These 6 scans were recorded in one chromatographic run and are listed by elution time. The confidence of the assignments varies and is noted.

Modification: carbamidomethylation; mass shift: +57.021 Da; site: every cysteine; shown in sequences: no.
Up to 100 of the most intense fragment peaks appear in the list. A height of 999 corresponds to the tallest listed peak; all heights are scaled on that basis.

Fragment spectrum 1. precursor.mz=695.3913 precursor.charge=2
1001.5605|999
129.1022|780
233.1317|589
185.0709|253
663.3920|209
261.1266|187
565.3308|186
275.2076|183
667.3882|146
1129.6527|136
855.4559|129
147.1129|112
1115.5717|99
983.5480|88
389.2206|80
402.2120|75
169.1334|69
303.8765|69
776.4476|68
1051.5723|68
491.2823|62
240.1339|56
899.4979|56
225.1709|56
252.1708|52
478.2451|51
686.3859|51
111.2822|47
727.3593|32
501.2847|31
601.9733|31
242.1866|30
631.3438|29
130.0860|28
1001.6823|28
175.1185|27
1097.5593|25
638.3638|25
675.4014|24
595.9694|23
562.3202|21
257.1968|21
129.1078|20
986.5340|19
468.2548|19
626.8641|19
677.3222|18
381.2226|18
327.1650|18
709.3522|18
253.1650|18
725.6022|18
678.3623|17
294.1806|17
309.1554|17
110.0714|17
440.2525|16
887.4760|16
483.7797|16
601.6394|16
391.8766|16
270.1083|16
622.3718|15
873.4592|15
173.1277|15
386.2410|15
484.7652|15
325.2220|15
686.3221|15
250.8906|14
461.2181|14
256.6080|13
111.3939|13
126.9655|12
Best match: M(+15.99)IKPQTLASEKK (high, 99%)
Fragment annotation:
m/z 129.1022: y1-H2O
m/z 130.0860: y1-NH3
m/z 147.1129: y1
m/z 233.1317: a2
m/z 242.1866: internal IK
m/z 257.1968: y2-H2O
m/z 261.1266: b2
m/z 275.2076: y2
m/z 309.1554: internal PQT-H2O
m/z 325.2220: b3-CH4SO
m/z 327.1650: internal PQT
m/z 386.2410: y3-H2O
m/z 389.2206: b3
m/z 440.2525: internal PQTL
m/z 484.7652: b9-H2O(2+)
m/z 491.2823: y4
m/z 501.2847: y9(2+)
m/z 562.3202: y5
m/z 565.3308: y10(2+)
m/z 663.3920: precursor-CH4SO(2+)
m/z 675.4014: y6
m/z 686.3859: precursor-H2O(2+)
m/z 776.4476: y7
m/z 887.4760: y8-NH3
m/z 899.4979: b8
m/z 983.5480: y9-H2O
m/z 986.5340: b9
m/z 1001.5605: y9
m/z 1051.5723: b10-CH4SO
m/z 1097.5593: b10-H2O
m/z 1115.5717: b10
m/z 1129.6527: y10

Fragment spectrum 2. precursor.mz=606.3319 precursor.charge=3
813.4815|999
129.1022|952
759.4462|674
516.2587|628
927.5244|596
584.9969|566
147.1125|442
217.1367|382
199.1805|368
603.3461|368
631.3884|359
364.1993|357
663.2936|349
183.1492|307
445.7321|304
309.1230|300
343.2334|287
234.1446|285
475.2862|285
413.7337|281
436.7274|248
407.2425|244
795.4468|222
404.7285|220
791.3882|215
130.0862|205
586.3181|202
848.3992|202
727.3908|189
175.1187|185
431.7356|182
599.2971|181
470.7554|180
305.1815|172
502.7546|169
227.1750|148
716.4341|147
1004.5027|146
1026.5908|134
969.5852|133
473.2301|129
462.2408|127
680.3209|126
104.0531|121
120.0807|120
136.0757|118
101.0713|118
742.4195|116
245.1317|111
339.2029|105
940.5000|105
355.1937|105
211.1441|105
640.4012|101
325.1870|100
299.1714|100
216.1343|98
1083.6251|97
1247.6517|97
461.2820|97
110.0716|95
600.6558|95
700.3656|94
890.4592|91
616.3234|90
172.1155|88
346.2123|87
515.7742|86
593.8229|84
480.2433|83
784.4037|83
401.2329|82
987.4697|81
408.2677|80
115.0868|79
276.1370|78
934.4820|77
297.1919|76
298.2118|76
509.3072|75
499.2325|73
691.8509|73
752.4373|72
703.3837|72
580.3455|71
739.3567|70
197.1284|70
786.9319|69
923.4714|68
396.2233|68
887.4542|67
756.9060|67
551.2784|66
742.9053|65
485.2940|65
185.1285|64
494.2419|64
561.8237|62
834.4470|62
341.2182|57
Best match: RMLDM(+15.99)KVNPIQGLASK (high, 99%)
Fragment annotation:
m/z 101.0713: imm(Q)
m/z 104.0531: imm(M)
m/z 129.1022: y1-H2O
m/z 130.0862: y1-NH3
m/z 147.1125: y1
m/z 216.1343: y2-H2O
m/z 234.1446: y2
m/z 299.1714: internal IQG
m/z 305.1815: y3
m/z 325.1870: internal NPI
m/z 339.2029: internal PIQ
m/z 396.2233: internal PIQG
m/z 401.2329: b3
m/z 407.2425: y8(2+)
m/z 436.7274: b7-H2O(2+)
m/z 445.7321: b7(2+)
m/z 475.2862: y5
m/z 494.2419: b8-NH3(2+)
m/z 499.2325: b4-NH3
m/z 502.7546: b8(2+)
m/z 509.3072: internal PIQGL
m/z 516.2587: b4
m/z 551.2784: b9(2+)
m/z 580.3455: internal PIQGLA
m/z 584.9969: precursor-CH4SO(3+)
m/z 586.3181: y6-NH3
m/z 599.2971: b5-CH4SO
m/z 600.6558: precursor-NH3(3+)
m/z 603.3461: y6
m/z 663.2936: b5
m/z 691.8509: b12-NH3(2+)
m/z 700.3656: b12(2+)
m/z 716.4341: y7
m/z 727.3908: b6-CH4SO
m/z 756.9060: b13(2+)
m/z 791.3882: b6
m/z 813.4815: y8
m/z 890.4592: b7
m/z 927.5244: y9
m/z 940.5000: b8-CH4SO
m/z 987.4697: b8-NH3
m/z 1004.5027: b8
m/z 1026.5908: y10

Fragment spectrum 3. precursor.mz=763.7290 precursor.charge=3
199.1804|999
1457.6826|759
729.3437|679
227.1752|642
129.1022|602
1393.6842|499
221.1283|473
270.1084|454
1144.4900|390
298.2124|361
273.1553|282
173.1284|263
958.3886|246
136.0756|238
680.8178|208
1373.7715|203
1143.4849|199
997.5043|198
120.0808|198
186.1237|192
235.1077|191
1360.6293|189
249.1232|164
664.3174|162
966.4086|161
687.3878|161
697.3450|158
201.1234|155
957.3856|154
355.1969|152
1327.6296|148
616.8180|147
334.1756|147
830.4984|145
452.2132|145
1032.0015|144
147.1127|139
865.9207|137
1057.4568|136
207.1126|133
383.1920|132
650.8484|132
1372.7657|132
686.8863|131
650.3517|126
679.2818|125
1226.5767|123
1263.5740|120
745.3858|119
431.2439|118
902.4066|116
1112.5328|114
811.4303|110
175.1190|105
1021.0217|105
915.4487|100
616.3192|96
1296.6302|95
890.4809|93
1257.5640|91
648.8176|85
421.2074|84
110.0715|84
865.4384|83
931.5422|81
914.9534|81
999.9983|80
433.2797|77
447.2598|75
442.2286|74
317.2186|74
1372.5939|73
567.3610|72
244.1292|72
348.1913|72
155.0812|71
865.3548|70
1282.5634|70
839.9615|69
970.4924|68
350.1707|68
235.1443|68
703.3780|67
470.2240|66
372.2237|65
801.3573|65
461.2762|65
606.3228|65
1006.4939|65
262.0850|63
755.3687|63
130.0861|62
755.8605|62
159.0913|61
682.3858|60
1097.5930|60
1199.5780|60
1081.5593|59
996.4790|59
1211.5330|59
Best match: IIAYVSGKPPPTVTWNM(+15.99)NER (high, 99%)
Fragment annotation:
m/z 136.0756: imm(Y)
m/z 159.0913: imm(W)
m/z 175.1190: y1
m/z 199.1804: a2
m/z 227.1752: b2
m/z 244.1292: internal VSG
m/z 273.1553: internal SGK
m/z 298.2124: b3
m/z 334.1756: internal AYV
m/z 348.1913: internal IAY
m/z 350.1707: internal YVS
m/z 372.2237: internal VSGK
m/z 421.2074: internal AYVS
m/z 433.2797: a4
m/z 447.2598: internal IAYV
m/z 461.2762: b4
m/z 648.8176: y11-CH4SO(2+)
m/z 679.2818: y5
m/z 680.8178: y11(2+)
m/z 697.3450: y12-CH4SO(2+)
m/z 729.3437: y12(2+)
m/z 801.3573: y6-CH4SO
m/z 865.3548: y6
m/z 902.4066: y7-CH4SO
m/z 914.9534: y16(2+)
m/z 915.4487: y16(2+)+i
m/z 966.4086: y7
m/z 996.4790: y17(2+)
m/z 999.9983: y18-CH4SO(2+)
m/z 1032.0015: y18(2+)
m/z 1199.5780: y10-CH4SO
m/z 1263.5740: y10
m/z 1296.6302: y11-CH4SO
m/z 1360.6293: y11
m/z 1393.6842: y12-CH4SO
m/z 1457.6826: y12

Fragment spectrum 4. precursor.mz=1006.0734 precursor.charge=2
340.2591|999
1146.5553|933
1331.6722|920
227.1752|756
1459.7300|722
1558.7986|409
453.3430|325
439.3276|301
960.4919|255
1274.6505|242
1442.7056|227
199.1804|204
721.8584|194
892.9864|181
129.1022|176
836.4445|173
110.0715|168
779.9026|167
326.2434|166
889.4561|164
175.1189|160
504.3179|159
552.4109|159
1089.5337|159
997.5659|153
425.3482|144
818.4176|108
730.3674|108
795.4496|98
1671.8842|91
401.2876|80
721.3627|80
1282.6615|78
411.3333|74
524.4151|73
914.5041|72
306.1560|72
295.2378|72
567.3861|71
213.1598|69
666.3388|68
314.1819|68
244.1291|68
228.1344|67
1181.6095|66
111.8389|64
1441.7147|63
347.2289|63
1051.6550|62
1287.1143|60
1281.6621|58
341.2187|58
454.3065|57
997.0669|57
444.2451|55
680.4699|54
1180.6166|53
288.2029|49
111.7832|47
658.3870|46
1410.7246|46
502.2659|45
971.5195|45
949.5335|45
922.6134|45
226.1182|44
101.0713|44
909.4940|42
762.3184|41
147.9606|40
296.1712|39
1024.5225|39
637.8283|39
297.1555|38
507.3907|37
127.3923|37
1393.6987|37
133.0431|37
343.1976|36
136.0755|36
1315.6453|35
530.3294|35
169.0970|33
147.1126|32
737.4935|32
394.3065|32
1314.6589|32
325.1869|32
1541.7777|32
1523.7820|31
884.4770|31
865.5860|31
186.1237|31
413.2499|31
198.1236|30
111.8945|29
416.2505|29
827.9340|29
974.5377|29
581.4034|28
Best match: LLLLVQGKGEAACQELLR (high, 99%)
Fragment annotation:
m/z 101.0713: imm(Q)
m/z 133.0431: imm(C(cam))
m/z 175.1189: y1
m/z 186.1237: internal GK
m/z 199.1804: a2
m/z 213.1598: internal LV
m/z 227.1752: b2
m/z 228.1344: internal VQ
m/z 288.2029: y2
m/z 314.1819: internal QGK
m/z 326.2434: internal LLV
m/z 340.2591: b3
m/z 341.2187: internal LVQ
m/z 401.2876: y3
m/z 413.2499: internal VQGK
m/z 425.3482: a4
m/z 439.3276: internal LLLV
m/z 453.3430: b4
m/z 524.4151: a5
m/z 530.3294: y4
m/z 552.4109: b5
m/z 637.8283: y11(2+)
m/z 658.3870: y5
m/z 666.3388: y12(2+)
m/z 680.4699: b6
m/z 721.3627: y13-H2O(2+)
m/z 721.8584: y13-NH3(2+)
m/z 730.3674: y13(2+)
m/z 737.4935: b7
m/z 779.9026: y14(2+)
m/z 818.4176: y6
m/z 827.9340: y15-NH3(2+)
m/z 836.4445: y15(2+)
m/z 865.5860: b8
m/z 884.4770: y16-NH3(2+)
m/z 889.4561: y7
m/z 892.9864: y16(2+)
m/z 922.6134: b9
m/z 949.5335: y17(2+)
m/z 960.4919: y8
m/z 997.0669: precursor-H2O(2+)
m/z 997.5659: precursor-NH3(2+)
m/z 1051.6550: b10
m/z 1089.5337: y9
m/z 1146.5553: y10
m/z 1274.6505: y11
m/z 1331.6722: y12
m/z 1441.7147: y13-H2O
m/z 1442.7056: y13-NH3
m/z 1459.7300: y13
m/z 1541.7777: y14-NH3
m/z 1558.7986: y14
m/z 1671.8842: y15

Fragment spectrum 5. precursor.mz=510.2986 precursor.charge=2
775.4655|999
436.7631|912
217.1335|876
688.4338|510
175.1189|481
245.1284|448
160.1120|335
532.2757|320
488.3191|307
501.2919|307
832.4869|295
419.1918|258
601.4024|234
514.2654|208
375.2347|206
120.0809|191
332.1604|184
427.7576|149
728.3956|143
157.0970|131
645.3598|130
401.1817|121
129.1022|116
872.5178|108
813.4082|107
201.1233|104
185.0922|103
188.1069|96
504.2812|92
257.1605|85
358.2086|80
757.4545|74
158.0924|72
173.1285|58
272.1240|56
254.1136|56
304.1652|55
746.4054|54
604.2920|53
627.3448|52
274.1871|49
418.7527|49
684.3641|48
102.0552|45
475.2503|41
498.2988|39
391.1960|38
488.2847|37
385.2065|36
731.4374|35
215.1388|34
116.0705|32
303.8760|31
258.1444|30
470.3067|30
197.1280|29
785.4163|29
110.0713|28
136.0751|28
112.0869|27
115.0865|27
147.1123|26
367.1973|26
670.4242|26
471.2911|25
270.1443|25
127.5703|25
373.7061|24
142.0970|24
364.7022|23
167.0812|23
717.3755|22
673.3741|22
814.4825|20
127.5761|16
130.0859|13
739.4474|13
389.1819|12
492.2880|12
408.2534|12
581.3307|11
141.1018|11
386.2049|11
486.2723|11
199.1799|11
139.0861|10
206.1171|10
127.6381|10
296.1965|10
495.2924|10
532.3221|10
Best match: APYSLLVTR (low, 60%); alternatively APYSLLTVR (very low, 35%)
Fragment annotation (top candidate):
m/z 112.0869: imm(R-NH3)
m/z 136.0751: imm(Y)
m/z 141.1018: a2
m/z 158.0924: y1-NH3
m/z 175.1189: y1
m/z 304.1652: a3
m/z 332.1604: b3
m/z 358.2086: y3-NH3
m/z 375.2347: y3
m/z 391.1960: a4
m/z 401.1817: b4-H2O
m/z 419.1918: b4
m/z 470.3067: y4-H2O
m/z 471.2911: y4-NH3
m/z 488.3191: y4
m/z 501.2919: precursor-H2O(2+)
m/z 504.2812: a5
m/z 514.2654: b5-H2O
m/z 532.2757: b5
m/z 601.4024: y5
m/z 627.3448: b6-H2O
m/z 645.3598: b6
m/z 670.4242: y6-H2O
m/z 688.4338: y6

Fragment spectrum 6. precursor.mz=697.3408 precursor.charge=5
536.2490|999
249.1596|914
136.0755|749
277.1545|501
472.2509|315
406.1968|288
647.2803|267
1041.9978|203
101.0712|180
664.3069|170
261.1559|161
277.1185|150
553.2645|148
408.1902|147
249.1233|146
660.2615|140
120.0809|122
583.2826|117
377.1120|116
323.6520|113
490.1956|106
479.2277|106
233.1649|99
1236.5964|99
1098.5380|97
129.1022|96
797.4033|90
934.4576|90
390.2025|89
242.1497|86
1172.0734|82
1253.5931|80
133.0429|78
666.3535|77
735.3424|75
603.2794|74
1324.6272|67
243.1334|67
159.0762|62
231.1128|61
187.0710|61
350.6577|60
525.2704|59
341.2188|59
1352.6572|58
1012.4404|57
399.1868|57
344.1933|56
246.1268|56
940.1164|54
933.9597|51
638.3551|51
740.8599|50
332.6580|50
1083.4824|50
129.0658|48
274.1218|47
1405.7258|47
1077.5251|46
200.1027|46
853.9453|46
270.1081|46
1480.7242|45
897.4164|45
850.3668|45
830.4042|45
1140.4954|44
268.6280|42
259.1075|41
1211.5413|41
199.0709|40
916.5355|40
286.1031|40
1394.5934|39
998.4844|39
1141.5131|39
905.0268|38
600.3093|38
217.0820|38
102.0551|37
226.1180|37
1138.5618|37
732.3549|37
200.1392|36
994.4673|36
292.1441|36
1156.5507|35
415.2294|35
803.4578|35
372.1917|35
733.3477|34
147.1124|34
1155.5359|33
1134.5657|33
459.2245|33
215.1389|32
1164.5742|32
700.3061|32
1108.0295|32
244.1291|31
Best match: YLEFISECIIQVLQSKHPGDFGADAQGAM(+15.99)NK (high, 99%)
Fragment annotation:
m/z 101.0712: imm(Q)
m/z 102.0551: imm(E)
m/z 120.0809: imm(F)
m/z 129.0658: internal GA
m/z 129.1022: y1-H2O
m/z 133.0429: imm(C(cam))
m/z 136.0755: imm(Y)
m/z 147.1124: y1
m/z 159.0762: internal AD-CO
m/z 187.0710: internal AD
m/z 199.0709: internal SE-H2O
m/z 200.1027: internal AQ
m/z 215.1389: internal LE-CO
m/z 217.0820: internal SE
m/z 242.1497: internal IQ
m/z 243.1334: internal LE
m/z 244.1291: y2-NH3
m/z 246.1268: internal CI-CO
m/z 249.1233: internal EF-CO
m/z 249.1596: a2
m/z 259.1075: internal EF-H2O
m/z 261.1559: y2
m/z 268.6280: y5(2+)
m/z 270.1081: internal PGD
m/z 274.1218: internal CI
m/z 277.1185: internal EF
m/z 277.1545: b2
m/z 332.6580: y6(2+)
m/z 341.2188: internal IQV
m/z 344.1933: y3-CH4SO
m/z 372.1917: internal LEF-H2O
m/z 377.1120: internal SEC
m/z 390.2025: internal LEF
m/z 406.1968: b3
m/z 408.1902: y3
m/z 415.2294: y4-CH4SO
m/z 472.2509: y5-CH4SO
m/z 479.2277: y4
m/z 490.1956: internal ISEC
m/z 525.2704: a4
m/z 536.2490: y5
m/z 553.2645: b4
m/z 600.3093: y6-CH4SO
m/z 638.3551: a5
m/z 647.2803: y6-NH3
m/z 664.3069: y6
m/z 666.3535: b5
m/z 735.3424: y7
m/z 850.3668: y8
m/z 994.4673: y19(2+)
m/z 1108.0295: y21(2+)
m/z 1155.5359: b9
m/z 1164.5742: y22(2+)
m/z 1394.5934: y14

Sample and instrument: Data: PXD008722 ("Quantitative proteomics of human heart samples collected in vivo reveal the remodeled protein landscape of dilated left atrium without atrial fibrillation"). The sample was sourced from Homo sapiens. Sample details: material: right atrium biopsy; clinical group: mitral valve regurgitation; fraction: 6. Proteolysis was carried out with trypsin. Mass spectrometer: Q Exactive. Fragmentation method: HCD.